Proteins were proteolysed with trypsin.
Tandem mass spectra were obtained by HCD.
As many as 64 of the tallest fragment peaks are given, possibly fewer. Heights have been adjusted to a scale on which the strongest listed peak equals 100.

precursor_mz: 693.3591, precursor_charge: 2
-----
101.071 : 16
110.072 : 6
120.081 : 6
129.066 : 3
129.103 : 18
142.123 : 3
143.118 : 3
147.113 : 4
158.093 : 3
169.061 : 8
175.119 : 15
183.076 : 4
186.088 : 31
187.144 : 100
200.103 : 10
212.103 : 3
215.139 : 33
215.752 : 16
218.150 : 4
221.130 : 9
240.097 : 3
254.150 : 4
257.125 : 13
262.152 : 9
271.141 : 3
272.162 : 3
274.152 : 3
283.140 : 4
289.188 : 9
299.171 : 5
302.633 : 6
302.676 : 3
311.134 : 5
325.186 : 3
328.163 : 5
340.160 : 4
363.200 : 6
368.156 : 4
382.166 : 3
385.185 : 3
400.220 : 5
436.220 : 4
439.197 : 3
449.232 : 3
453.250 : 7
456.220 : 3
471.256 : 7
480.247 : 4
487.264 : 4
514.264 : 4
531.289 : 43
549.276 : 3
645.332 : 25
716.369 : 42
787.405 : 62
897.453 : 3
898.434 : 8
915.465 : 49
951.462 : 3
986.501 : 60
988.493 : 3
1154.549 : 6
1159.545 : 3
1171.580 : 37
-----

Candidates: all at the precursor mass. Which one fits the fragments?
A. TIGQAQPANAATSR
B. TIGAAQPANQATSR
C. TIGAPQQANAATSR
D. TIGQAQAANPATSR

Candidate D, TIGQAQAANPATSR. b and y ion matches: 11 for A, 6 for B, 6 for C and 14 for D.

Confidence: near certain
Ion assignments:
187.144,a2+
787.405,y8+
986.501,y10+
915.465,y9+
531.289,y5+
716.369,y7+
1171.580,y12+
215.139,b2+
186.088,internal GQ
645.332,y6+
101.071,imm Q
175.119,y1+
257.125,internal GQA
200.103,internal QA
262.152,y2+
898.434,y9-NH3+
453.250,b5-H2O+
471.256,b5+
363.200,y3+
1154.549,y12-NH3+
400.220,b4+
328.163,internal QAQ
299.171,internal IGQ
514.264,y5-NH3+
283.140,internal ANP
254.150,b3-H2O+
272.162,b3+
158.093,y1-NH3+
385.185,internal GQAQ
212.103,internal NP
449.232,y9-H2O++
897.453,y9-H2O+
271.141,internal AQA
549.276,y11-NH3++